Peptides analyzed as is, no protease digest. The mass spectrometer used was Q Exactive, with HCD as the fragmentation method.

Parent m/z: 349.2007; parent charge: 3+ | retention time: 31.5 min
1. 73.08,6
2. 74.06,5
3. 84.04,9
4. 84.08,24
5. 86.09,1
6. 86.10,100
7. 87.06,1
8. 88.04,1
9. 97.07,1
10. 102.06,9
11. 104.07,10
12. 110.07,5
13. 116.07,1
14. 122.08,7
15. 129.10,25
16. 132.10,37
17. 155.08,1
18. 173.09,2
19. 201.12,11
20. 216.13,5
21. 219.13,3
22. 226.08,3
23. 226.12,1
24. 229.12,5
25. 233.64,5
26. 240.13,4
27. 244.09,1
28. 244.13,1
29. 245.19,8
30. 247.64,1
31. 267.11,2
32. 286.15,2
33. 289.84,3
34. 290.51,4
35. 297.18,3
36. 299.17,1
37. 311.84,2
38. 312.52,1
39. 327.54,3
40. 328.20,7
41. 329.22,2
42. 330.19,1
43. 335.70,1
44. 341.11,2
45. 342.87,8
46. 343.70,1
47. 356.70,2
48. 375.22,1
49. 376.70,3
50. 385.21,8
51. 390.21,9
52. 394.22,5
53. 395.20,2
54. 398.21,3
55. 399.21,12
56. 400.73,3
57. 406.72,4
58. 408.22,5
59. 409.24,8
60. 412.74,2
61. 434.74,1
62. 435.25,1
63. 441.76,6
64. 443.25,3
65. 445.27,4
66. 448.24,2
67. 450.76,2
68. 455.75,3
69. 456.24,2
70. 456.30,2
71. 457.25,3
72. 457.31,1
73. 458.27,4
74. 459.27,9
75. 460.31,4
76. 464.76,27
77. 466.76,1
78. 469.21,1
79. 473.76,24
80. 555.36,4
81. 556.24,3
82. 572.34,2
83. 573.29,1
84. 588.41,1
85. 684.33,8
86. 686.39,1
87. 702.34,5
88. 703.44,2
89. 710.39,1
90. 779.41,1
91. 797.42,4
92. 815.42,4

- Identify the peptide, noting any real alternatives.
  VENDKSKIL
How sure: 99%

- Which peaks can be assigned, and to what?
  imm(L/I)	86.10
y1	132.10
y8-H2O^2	464.76
imm(K-NH3)	84.08
y8^2	473.76
a2	201.12
imm(E)	102.06
imm(E-H2O)	84.04
y2	245.19
y7^2	409.24
internal KS	216.13
b2	229.12
y4	460.31
internal EN-H2O	226.08
y7-NH3^2	400.73
internal SKI	329.22
y6	703.44
y5	588.41
imm(N)	87.06
internal EN	244.09
internal KSKI	457.31
internal DK	244.13
imm(D)	88.04

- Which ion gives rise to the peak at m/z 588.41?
  You are looking at y5 at m/z 588.41, which corresponds to the last 5 residues (KSKIL), charge 1+.